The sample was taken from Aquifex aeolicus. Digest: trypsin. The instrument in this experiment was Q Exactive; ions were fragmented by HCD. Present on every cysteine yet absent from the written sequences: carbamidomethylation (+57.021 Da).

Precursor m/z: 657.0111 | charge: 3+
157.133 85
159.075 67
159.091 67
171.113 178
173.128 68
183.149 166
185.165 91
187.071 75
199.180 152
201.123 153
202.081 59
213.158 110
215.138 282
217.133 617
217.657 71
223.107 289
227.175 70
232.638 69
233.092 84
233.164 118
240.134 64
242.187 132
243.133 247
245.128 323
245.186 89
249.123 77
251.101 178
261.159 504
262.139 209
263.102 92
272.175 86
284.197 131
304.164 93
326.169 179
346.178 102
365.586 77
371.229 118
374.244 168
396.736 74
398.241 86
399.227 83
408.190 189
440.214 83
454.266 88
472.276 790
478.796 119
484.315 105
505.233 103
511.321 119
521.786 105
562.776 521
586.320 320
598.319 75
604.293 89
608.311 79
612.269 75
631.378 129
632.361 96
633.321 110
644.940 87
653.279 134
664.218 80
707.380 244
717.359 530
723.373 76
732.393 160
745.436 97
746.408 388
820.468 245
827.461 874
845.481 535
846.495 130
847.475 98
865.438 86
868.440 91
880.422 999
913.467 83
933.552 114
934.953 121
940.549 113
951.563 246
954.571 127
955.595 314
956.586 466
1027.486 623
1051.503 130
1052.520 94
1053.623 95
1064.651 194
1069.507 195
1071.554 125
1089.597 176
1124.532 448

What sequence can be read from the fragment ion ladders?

The 3+ precursor ion, m/z 657.0111, has neutral mass 1968.011 Da.

y series, read from the C-terminus, beginning at water plus a proton (19.018):
y2 262.139: +243.121 = tentatively D + K, or R + S, order unknown
y4 472.276: +210.137 = tentatively L/I + P, order unknown
y5 586.320: +114.044 = N
y6 717.359: +131.039 = M
y7 880.422: +163.063 = Y
y8 1027.486: +147.064 = F
y9 1124.532: +97.046 = P
From the last y ion up to MH+: 844.49 = a stretch that the mass alone does not identify

The b series is read from the N-terminus and starts from a proton (1.007):
b2 242.187: +241.180 = tentatively K + L/I, order unknown
b3 371.229: +129.042 = E
b4 484.315: +113.086 = L/I
b5 631.378: +147.063 = F
b6 746.408: +115.030 = D
b7 845.481: +99.073 = V
b9 1089.597: +244.116 = tentatively F + P, or L/I + M, order unknown

These steps get as far as [241.180 Da]ELFDVPFYMN[210.137 Da][243.121 Da], leaving the gaps open. Read L as L or I.

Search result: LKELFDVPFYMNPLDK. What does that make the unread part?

Gap 241.180 -> LK (241.179)
Gap 210.137 -> PL (210.137)
Gap 243.121 -> DK (243.122)
Total: 1968.007 Da calculated, 1968.011 Da from the precursor.

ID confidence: high
Labelled peaks: 242.187 -> b2 | 262.139 -> y2 | 326.169 -> int(PLD) | 371.229 -> b3 | 408.190 -> int(PFY) | 440.214 -> int(NPLD) | 454.266 -> y4-H2O | 472.276 -> y4 | 484.315 -> b4 | 562.776 -> y9^2+ | 586.320 -> y5 | 631.378 -> b5 | 653.279 -> int(PFYMN) | 717.359 -> y6 | 746.408 -> b6 | 827.461 -> b7-H2O | 845.481 -> b7 | 880.422 -> y7 | 1027.486 -> y8 | 1089.597 -> b9 | 1124.532 -> y9